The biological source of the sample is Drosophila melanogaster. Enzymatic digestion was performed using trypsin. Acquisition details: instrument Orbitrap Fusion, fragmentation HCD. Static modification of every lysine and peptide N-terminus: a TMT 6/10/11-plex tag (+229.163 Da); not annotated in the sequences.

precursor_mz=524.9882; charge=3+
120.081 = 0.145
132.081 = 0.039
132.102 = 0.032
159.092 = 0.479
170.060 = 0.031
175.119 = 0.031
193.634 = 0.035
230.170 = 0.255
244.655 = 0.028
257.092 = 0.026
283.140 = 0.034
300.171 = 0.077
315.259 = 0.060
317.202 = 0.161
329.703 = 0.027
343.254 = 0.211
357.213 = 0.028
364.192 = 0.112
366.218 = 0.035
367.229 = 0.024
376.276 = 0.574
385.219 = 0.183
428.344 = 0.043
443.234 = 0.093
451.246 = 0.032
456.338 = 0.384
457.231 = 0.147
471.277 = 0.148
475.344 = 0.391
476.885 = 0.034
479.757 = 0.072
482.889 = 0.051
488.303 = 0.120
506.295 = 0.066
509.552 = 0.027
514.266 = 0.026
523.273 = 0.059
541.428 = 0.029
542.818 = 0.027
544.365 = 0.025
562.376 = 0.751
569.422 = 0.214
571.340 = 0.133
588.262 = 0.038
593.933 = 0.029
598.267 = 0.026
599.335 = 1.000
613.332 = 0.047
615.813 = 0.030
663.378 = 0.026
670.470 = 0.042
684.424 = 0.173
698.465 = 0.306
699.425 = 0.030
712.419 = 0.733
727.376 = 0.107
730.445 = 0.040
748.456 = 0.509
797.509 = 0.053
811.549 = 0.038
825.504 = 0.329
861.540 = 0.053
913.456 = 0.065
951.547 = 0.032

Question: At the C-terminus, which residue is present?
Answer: That is lysine (K).

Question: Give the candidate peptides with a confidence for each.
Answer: SPGQLLWSVK, probability 99%

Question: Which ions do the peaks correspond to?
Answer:
  599.335 b4
  562.376 y3
  712.419 b5
  376.276 y1
  748.456 y4
  159.092 Imm-W
  475.344 y2
  825.504 b6
  230.170 cleaved tag
  684.424 a5
  317.202 b1
  471.277 b3
  571.340 a4
  300.171 int(LW)
  797.509 a6
  861.540 y5
  730.445 y4-H2O
  366.218 y4-NH3(2+)
  283.140 int(PGQ)
  544.365 y3-H2O

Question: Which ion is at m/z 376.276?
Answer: Ion y1 is the peak at m/z 376.276: the last residue (K), charge 1+.